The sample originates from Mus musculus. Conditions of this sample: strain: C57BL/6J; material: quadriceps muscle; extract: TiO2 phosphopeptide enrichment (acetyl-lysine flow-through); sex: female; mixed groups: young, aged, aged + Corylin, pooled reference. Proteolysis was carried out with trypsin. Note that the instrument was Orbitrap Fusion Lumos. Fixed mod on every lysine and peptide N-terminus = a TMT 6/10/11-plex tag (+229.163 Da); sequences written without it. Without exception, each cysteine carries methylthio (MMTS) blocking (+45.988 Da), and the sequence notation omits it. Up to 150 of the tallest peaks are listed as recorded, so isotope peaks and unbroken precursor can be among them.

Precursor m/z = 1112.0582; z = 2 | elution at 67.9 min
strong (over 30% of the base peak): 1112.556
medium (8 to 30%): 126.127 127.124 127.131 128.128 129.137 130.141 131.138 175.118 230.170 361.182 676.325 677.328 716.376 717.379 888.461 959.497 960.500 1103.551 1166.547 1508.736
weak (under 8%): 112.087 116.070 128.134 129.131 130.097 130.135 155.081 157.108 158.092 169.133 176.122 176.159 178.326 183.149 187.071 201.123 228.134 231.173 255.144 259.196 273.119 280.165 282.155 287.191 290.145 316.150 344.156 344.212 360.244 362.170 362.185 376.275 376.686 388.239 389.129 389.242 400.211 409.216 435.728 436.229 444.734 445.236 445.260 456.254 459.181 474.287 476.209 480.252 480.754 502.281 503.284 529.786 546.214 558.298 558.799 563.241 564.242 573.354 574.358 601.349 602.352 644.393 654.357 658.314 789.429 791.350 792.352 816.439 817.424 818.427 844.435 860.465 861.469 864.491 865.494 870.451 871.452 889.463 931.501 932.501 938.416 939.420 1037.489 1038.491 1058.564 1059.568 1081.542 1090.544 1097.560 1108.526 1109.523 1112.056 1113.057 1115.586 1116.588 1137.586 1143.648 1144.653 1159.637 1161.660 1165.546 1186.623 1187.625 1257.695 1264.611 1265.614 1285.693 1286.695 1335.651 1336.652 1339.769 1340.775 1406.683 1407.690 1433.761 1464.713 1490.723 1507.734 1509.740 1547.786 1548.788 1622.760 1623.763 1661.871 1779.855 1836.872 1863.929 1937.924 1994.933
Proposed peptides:
#1 GTGGVDTAAVGAVFDISN(+0.98)ADR, probability 99%
Monoisotopic mass: 2222.1018 Da | Precursor error: +0.0 ppm | Matched intensity: 67% | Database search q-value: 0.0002 | Source protein: Creatine kinase M-type (Ckm, P07310) | Residues: 321-341 | Species: Mus musculus | Measured neutral mass: 2222.102 Da | Residues the ladder does not order: none
Marked peaks:
112.087 → imm R-NH3
126.127 → reporter
127.124 → reporter
127.131 → reporter
128.128 → reporter
128.134 → reporter
129.131 → reporter
129.137 → reporter
130.135 → reporter
130.141 → reporter
131.138 → reporter
157.108 → y1-H2O
158.092 → y1-NH3
175.118 → y1
176.122 → y1+i
187.071 → internal-N(+0.98)A
201.123 → internal-IS
228.134 → internal-AVG
230.170 → intact tag
231.173 → intact tag+i
259.196 → a1
273.119 → y2-NH3
287.191 → b1
290.145 → y2
316.150 → internal-VDT
344.156 → y3-NH3
360.244 → a2
361.182 → y3
362.170 → internal-VFD
362.185 → y3+i
388.239 → b2
389.129 → internal-SN(+0.98)AD
389.242 → b2+i
445.260 → b3
459.181 → y4-NH3
474.287 → a4
476.209 → y4
502.281 → b4
503.284 → b4+i
546.214 → y5-NH3
563.241 → y5
564.242 → y5+i
573.354 → a5
574.358 → a5+i
601.349 → b5
602.352 → b5+i
658.314 → y6-H2O
676.325 → y6
677.328 → y6+i
716.376 → b6
717.379 → b6+i
789.429 → a7
791.350 → y7
792.352 → y7+i
817.424 → b7
818.427 → b7+i
860.465 → a8
861.469 → a8+i
870.451 → b8-H2O
871.452 → b8-H2O+i
888.461 → b8
889.463 → b8+i
931.501 → a9
932.501 → a9+i
938.416 → y8
939.420 → y8+i
959.497 → b9
960.500 → b9+i
1037.489 → y9
1038.491 → y9+i
1058.564 → b10
1059.568 → b10+i
1103.551 → precursor-NH3²⁺
1108.526 → y10
1109.523 → y10+i
1112.056 → precursor²⁺
1115.586 → b11
1116.588 → b11+i
1165.546 → y11
1166.547 → y11+i
1186.623 → b12
1187.625 → b12+i
1257.695 → a13
1264.611 → y12
1285.693 → b13
1286.695 → b13+i
1335.651 → y13
1336.652 → y13+i
1406.683 → y14
1507.734 → y15
1547.786 → b15
1622.760 → y16